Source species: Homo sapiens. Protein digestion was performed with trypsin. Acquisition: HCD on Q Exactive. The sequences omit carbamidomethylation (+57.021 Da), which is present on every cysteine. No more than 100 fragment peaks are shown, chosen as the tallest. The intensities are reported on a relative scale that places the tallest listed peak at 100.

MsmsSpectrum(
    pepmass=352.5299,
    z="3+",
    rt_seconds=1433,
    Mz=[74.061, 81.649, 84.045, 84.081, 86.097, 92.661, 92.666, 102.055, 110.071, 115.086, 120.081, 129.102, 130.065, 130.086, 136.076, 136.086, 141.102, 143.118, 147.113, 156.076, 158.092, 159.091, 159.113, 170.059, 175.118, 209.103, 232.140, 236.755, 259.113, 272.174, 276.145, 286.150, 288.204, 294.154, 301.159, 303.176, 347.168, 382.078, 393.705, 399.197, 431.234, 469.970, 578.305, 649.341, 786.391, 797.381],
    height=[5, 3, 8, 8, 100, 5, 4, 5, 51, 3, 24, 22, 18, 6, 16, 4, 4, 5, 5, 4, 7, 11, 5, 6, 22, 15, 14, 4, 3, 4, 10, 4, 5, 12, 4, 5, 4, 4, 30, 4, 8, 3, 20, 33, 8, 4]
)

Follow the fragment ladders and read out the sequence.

Precursor at m/z 352.5299 and 3+, hence neutral mass 1054.568 Da.

Here is the y series, read from the C-terminus and starting from water plus a proton (19.018):
y1 175.118: +156.100 = R
y2 303.176: +128.058 = Q
y3 431.234: +128.058 = Q
y4 578.305: +147.071 = F
y5 649.341: +71.036 = A
y6 786.391: +137.050 = H
From the final y ion to the whole peptide (MH+): 269.18 = possibly L/I + R (order not shown)

Partial sequence: [269.18]HAFQQR.

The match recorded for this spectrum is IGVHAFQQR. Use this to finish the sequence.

The gap of 269.18 is IGV, calculated 269.174.
Its calculated mass is 1054.567 Da, and the precursor gives 1054.568.

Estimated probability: 99%
Annotated peaks: L/I immonium = 86.097, H immonium = 110.071, y5 = 649.341, y6(2+) = 393.705, F immonium = 120.081, y1 = 175.118, y4 = 578.305, HA internal = 209.103, GVH internal = 294.154, y6 = 786.391, Q-NH3 immonium = 84.045, y3 = 431.234, y1-NH3 = 158.092, a2 = 143.118, y2 = 303.176, AFQ internal = 347.168, y2-NH3 = 286.150